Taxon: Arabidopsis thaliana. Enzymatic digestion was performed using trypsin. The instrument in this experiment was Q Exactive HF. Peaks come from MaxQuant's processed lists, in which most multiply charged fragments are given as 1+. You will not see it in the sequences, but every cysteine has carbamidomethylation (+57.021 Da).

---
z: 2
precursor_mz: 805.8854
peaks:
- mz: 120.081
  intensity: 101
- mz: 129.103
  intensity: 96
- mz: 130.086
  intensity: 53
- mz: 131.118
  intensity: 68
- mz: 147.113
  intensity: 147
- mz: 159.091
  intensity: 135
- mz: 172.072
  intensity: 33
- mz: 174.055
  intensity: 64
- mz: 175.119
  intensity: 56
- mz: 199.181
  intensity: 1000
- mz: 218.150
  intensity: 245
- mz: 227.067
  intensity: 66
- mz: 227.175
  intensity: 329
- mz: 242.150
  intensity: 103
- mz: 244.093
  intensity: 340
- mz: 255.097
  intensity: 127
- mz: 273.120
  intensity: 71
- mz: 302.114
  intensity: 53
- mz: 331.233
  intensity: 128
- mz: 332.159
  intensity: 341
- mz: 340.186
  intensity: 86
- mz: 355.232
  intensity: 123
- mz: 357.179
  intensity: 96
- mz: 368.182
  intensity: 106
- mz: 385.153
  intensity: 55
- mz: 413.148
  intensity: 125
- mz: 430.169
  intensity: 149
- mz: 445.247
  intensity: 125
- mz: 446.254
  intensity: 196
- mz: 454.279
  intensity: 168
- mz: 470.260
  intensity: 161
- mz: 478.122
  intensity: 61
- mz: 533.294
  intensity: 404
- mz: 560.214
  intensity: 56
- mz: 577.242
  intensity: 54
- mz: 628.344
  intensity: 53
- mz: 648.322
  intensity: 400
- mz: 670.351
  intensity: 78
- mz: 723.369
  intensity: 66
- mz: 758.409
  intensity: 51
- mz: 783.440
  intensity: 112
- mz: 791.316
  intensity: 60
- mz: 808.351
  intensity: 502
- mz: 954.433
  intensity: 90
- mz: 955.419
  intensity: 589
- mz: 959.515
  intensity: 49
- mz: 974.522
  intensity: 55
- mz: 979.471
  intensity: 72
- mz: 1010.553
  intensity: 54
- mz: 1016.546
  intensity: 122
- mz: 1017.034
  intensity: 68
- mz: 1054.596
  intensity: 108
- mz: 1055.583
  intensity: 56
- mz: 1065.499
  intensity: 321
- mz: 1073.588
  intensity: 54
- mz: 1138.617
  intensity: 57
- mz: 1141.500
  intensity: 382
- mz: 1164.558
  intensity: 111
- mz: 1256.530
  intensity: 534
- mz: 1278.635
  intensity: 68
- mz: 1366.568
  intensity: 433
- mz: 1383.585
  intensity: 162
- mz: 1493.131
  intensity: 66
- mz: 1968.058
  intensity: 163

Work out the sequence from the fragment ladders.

A precursor at m/z 805.8854 with charge 2+ means a neutral mass of 1609.756 Da.

y series, reading in from the C-terminus, initial value water plus a proton (19.018):
y1 147.113: +128.095 = K
y2 218.150: +71.037 = A
y3 331.233: +113.083 = L/I
y5 533.294: +202.061 = a mass that would fit A + M, or D + S
y6 648.322: +115.028 = tentatively D
y7 808.351: +160.029 = C(+57.02)
y8 955.419: +147.068 = F
y9 1141.500: +186.081 = W
y10 1256.530: +115.030 = D
From: last y ion; to: whole peptide (MH+); difference: 354.23 = a gap (residues unknown)

b ions: N-terminus first, starting mass one proton (1.007):
b2 227.175: +226.168 = tentatively L/I + L/I
b3 355.232: +128.057 = Q
b4 470.260: +115.028 = D

So far the sequence reads [gap 226.168]QDWFC[gap 115.028][gap 202.061]LAK, with masses in place of the unread parts. L stands for leucine or isoleucine, which have the same mass.

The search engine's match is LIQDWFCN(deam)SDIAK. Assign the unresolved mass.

LI accounts for the 226.168 gap (calc. 226.168).
N(deam) accounts for the 115.028 gap (calc. 115.027).
SD accounts for the 202.061 gap (calc. 202.059).
Whole peptide: calculated 1609.745 Da, measured 1609.756.

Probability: 0.99
Marked peaks:
immonium F	120.081
y1-H2O+	129.103
y1-NH3+	130.086
y1+	147.113
immonium W	159.091
a2+	199.181
y2+	218.150
b2+	227.175
int(IQ)	242.150
int(QD)	244.093
int(DW)	302.114
y3+	331.233
b3+	355.232
int(IQD)	357.179
int(QDW)	430.169
b4+	470.260
int(CN(deam)SD)	478.122
y5+	533.294
int(QDWF)	577.242
y6+	648.322
y7+	808.351
y8+	955.419
y9+	1141.500
y10+	1256.530
y11-H2O+	1366.568